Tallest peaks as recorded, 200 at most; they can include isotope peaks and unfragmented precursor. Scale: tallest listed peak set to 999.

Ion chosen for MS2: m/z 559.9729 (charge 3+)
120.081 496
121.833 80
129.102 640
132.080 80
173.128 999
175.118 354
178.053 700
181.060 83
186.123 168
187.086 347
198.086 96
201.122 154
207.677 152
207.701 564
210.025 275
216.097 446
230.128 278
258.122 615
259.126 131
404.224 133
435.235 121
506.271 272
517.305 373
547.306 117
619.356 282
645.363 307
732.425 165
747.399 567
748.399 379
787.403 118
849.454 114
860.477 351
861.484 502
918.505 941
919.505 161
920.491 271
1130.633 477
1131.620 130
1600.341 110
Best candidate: SQFGKPLAGFQLTQR (prob. 99%)
Modified residues: none
Elemental formula: C76H120N22O21
Monoisotopic mass: 1676.8998 Da
Matched intensity: 24%
Bonds covered: 8 of 14
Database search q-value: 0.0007
Protein match: glutaryl-CoA dehydrogenase (ETF) (RAM_11540, A0A9R0U7N3)
Species: Amycolatopsis mediterranei
Residues whose order the peaks leave open: S1-Q2, F3-K5, P6-L7, G9-F10, T13-Q14
Explained peaks: 120.08 F immonium, 175.12 y1+, 198.09 b2-H2O+, 216.10 b2+, 404.22 y3+, 517.31 y4+, 645.36 y5+, 849.45 y7+, 920.49 y8+, 1130.63 y10+

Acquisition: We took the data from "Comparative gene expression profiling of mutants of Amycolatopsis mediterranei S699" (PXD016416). The material is from Amycolatopsis mediterranei S699. Cells lysed in SDS/DTT buffer with heat-freeze cycles and bead beating, acetone/TCA precipitation, trypsin digestion (in-solution or in-gel), nanoLC C18 reversed-phase with data-dependent MS/MS on an Orbitrap. Sample details: material: cells. The digesting enzyme was trypsin. Note that the instrument was Q Exactive.